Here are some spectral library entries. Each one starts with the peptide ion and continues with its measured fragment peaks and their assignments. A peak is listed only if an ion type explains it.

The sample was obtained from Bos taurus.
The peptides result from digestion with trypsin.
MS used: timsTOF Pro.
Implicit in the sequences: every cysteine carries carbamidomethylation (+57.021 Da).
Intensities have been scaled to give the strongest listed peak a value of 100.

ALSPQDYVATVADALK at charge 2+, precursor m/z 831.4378
1661.872 = 33 = p
1477.756 = 9 = y14
1165.608 = 17 = y11
1050.577 = 20 = y10
887.514 = 40 = y9
874.431 = 10 = b8
788.447 = 73 = y8
757.336 = 13 = b7-H2O
739.373 = 23 = y14++
717.413 = 20 = y7
695.859 = 100 = y13++
687.354 = 18 = y13-NH3++
638.319 = 10 = y12-H2O++
616.362 = 11 = y6
612.291 = 11 = b6
603.273 = 11 = int. PQDYV
497.263 = 16 = b5
446.255 = 21 = y4
341.146 = 11 = int. PQD
Est. probability: 99%

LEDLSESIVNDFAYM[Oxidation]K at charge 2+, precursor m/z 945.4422
1889.876 = 100 = p
1419.647 = 13 = y12
1203.569 = 40 = y10
1116.530 = 28 = y9
1003.443 = 90 = y8
968.496 = 11 = b9-H2O
936.941 = 17 = p-NH3++
936.445 = 12 = p-H2O++
904.379 = 90 = y7
887.422 = 9 = b8
869.418 = 34 = b8-H2O
790.338 = 29 = y6
766.853 = 10 = y13++
756.338 = 29 = b7-H2O
687.326 = 9 = b6
675.315 = 31 = y5
528.245 = 55 = y4
471.242 = 20 = b4
457.214 = 13 = y3
358.159 = 84 = b3
294.148 = 40 = y2
Est. probability: 99%